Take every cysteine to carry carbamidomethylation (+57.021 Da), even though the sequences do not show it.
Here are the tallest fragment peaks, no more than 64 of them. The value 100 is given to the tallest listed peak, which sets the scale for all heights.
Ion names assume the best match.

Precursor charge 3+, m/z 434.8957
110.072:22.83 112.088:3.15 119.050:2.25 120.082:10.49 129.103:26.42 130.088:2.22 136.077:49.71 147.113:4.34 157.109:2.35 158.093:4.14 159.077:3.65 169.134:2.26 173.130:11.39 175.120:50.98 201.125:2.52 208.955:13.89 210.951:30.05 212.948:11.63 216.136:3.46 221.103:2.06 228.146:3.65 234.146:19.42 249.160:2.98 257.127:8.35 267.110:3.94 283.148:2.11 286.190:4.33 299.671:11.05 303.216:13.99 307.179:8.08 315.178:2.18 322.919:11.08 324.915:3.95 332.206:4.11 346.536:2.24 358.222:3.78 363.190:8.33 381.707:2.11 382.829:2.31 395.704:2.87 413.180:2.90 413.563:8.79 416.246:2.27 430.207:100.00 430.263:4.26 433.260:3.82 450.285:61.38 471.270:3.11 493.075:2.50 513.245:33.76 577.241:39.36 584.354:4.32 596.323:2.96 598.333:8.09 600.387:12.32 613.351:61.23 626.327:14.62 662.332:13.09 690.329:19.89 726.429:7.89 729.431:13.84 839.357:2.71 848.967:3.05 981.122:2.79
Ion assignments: {"175.120": "y1 +R", "303.216": "y2 +K", "450.285": "y3 +F", "613.351": "y4 +Y", "307.179": "y4^2", "726.429": "y5 +L", "228.146": "b2 +RA", "315.178": "b3 +S", "158.093": "b3^2", "430.207": "b4 +D", "577.241": "b5 +M(+15.99)", "690.329": "b6 +L", "157.109": "y1-H2O", "286.190": "y2-NH3", "433.260": "y3-NH3", "596.323": "y4-NH3", "413.180": "b4-NH3", "513.245": "b5-CH4SO", "626.327": "b6-CH4SO", "662.332": "a6", "413.563": "parent-CH4SO^3", "159.077": "int AS", "112.088": "R-NH3 immonium", "120.082": "F immonium", "136.077": "Y immonium"}
Rank 1: RASDM(+15.99)LYFKR
Match probability: 0.99
Runners-up: none in contention
Error: +7.8 ppm
Explained intensity: 65%
From protein: Huntingtin-interacting protein 1-related protein (HIP1R, O75146)
Residues: 266-275

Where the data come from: Sample: Homo sapiens. Proteins were proteolysed with trypsin. MS/MS fragmentation: HCD.